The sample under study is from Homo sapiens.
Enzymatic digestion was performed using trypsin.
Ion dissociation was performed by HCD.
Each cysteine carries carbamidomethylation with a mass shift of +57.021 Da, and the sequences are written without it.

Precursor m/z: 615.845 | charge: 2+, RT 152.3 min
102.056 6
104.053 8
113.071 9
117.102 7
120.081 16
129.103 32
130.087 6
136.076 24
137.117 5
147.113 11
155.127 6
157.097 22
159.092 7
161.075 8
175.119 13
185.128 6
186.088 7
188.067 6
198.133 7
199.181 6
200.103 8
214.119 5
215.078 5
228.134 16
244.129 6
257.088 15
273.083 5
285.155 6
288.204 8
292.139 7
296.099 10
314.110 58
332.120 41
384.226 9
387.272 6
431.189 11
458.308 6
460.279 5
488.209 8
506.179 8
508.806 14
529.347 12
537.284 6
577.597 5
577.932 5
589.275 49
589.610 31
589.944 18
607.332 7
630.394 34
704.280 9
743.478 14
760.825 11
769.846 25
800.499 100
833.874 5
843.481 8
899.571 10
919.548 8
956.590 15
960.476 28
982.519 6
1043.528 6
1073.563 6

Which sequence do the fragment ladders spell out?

The 2+ precursor ion, m/z 615.845, has neutral mass 1229.675 Da.

y series, reading in from the C-terminus, initial value water plus a proton (19.018):
y1 175.119: +156.101 = R
y2 288.204: +113.085 = L/I
y3 387.272: +99.068 = V
y4 458.308: +71.036 = A
y5 529.347: +71.039 = A
y6 630.394: +101.047 = T
y7 743.478: +113.084 = L/I
y8 800.499: +57.021 = G
y9 899.571: +99.072 = V
y10 956.590: +57.019 = G
MH+ - last y ion: 274.09 = a gap that could be C(+57.02) + N

In the b series, reading runs from the N-terminus and begins at a proton (1.007):
b(n) 188.067: +187.060 = an open gap
b(n) 332.120: +144.053 = a gap that could be G + S
b(n) 431.189: +99.069 = V
b(n) 488.209: +57.020 = G

Joining the ladders at b 188.067 and y 956.590: 87.03 = S

Reading, N- to C-terminus: (187.060 Da)SGVGLTAAVLR (unresolved stretches are given as masses). I and L are not distinguished.

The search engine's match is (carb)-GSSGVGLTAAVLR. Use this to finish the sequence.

- (carb)-GS: calculated 187.059, observed 187.060
Total: 1229.673 Da calculated, 1229.675 Da from the precursor.

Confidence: 99%
Explained peaks:
ion	m/z
int GV-28	129.10
int GV	157.10
y1	175.12
b2	188.07
int GVG	214.12
int SGV	244.13
b3-18	257.09
y2	288.20
b4-18	314.11
b4	332.12
y3	387.27
b5	431.19
y4	458.31
b6	488.21
y5	529.35
precursor-17^2	607.33
y6	630.39
y7	743.48
y8	800.50
y9	899.57
y10	956.59